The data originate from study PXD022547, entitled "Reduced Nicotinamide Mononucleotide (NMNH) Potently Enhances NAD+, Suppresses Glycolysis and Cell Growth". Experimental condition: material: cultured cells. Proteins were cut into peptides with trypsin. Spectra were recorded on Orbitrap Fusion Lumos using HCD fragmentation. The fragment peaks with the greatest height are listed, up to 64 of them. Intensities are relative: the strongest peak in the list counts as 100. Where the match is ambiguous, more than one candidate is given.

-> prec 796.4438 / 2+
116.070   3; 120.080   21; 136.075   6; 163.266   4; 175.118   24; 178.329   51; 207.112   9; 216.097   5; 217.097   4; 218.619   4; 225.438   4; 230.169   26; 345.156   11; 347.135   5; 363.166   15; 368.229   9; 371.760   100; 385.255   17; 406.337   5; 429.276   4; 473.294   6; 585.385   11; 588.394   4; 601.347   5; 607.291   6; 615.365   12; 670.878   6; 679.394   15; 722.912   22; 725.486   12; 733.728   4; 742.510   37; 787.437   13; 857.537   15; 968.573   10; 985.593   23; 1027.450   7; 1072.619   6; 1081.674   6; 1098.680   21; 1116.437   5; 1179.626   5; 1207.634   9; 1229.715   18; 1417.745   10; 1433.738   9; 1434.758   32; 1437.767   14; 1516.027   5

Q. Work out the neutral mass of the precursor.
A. 1590.873 Da. Working: subtract the proton mass 1.00728 from the m/z, then multiply by 2.

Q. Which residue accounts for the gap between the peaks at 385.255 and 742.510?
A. Measured gap 357.255 versus residue mass 357.258: a match to lysine (K) with a TMT 6/10/11-plex tag.

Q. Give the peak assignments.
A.
175.118: y1
385.255: y3
742.510: y4
857.537: y5
429.276: y5²⁺
985.593: y6
1098.680: y7
1229.715: y8
615.365: y8²⁺
679.394: y9²⁺
722.912: y10²⁺
363.166: b3
607.291: b5
1207.634: b8
1417.745: b10
368.229: y3-NH3
725.486: y4-NH3
968.573: y6-NH3
670.878: y9-NH3²⁺
217.097: b2-H2O
345.156: b3-H2O
207.112: a2
787.437: parent-H2O²⁺
216.097: int(SQ)
347.135: int(SQM)
473.294: int(DK[+229.1629])
601.347: int(QDK[+229.1629])
120.080: imm F
230.169: tag ion

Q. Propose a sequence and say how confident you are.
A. FSQMLQDK[+229.1629]PLR, 99%

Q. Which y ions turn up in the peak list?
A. y1, y3, y4, y5, y6, y7, y8, y9 and y10.

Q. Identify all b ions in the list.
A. b3, b5, b8 and b10.